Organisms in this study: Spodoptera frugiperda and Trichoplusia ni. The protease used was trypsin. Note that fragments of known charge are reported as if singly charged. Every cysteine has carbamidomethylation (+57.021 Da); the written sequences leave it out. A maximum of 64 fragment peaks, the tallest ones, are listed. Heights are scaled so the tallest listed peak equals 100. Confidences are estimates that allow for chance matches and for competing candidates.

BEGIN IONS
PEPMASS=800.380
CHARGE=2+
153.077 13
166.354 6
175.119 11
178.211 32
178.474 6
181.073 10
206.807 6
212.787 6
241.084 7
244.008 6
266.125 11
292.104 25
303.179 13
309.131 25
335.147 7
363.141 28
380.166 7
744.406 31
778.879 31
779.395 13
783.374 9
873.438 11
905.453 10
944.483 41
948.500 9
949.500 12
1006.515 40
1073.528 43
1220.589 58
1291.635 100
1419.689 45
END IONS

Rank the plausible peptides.
[Carbamyl]-HQAFEAELAANAER, 0.90

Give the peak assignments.
153.077,a1
175.119,y1
181.073,b1
292.104,b2-NH3
309.131,b2
363.141,b3-NH3
380.166,b3
744.406,y7
873.438,y8
944.483,y9
1073.528,y10
1220.589,y11
1291.635,y12
1419.689,y13

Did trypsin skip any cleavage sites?
No site was missed.

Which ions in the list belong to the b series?
b1, b2 and b3.